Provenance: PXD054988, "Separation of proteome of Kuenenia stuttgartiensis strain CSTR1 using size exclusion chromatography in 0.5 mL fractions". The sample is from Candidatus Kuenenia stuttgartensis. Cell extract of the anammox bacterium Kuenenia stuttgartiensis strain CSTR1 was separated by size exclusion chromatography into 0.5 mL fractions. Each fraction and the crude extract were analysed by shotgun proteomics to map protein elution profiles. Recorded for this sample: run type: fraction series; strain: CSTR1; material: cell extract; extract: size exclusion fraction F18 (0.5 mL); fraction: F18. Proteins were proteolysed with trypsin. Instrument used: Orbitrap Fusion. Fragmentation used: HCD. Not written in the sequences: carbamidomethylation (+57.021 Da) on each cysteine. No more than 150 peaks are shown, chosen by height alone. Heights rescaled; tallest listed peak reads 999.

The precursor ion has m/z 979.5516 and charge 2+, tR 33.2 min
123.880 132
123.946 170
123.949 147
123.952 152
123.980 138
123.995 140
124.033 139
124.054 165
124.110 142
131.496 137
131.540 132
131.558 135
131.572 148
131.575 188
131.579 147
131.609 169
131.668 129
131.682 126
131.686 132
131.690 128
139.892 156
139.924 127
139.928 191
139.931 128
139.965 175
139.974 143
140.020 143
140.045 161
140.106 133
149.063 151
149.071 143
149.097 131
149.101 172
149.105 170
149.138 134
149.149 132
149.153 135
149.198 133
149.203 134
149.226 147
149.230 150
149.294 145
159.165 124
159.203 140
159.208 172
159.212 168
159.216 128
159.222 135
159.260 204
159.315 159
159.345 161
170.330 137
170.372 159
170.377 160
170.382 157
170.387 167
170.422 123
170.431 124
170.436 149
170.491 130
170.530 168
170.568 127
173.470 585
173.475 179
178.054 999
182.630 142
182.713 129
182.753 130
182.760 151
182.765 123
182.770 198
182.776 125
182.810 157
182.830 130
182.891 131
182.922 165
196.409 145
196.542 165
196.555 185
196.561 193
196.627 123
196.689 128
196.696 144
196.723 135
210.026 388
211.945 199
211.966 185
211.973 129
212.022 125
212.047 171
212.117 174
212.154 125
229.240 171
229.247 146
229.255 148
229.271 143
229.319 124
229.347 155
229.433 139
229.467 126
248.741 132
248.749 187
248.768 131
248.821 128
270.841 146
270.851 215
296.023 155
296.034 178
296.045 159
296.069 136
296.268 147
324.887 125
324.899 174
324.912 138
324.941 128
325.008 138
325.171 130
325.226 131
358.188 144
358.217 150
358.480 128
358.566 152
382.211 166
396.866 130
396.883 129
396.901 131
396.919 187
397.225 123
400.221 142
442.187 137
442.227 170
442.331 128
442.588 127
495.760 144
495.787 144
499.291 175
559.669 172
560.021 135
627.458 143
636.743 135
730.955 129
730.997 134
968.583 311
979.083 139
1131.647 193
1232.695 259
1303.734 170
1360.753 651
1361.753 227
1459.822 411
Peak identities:
627.458	y5
968.583	y8
1131.647	y9
1232.695	y10
1303.734	y11
1360.753	y12
1459.822	y13
400.221	b5
499.291	b6
382.211	b5-18
1361.753	y12 iso1
Best hit: SAIGAVVGATYPEDILILR 90%
Formula: C89H148N22O27
Explained intensity: 11%
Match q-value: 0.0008
From protein: Orotidine 5'-phosphate decarboxylase (pyrF, Q1Q1G1)
Position in protein: 220-238
Taxon: Kuenenia stuttgartiensis
Residues whose order the peaks leave open: S1-A5, P12-D14, I15-R19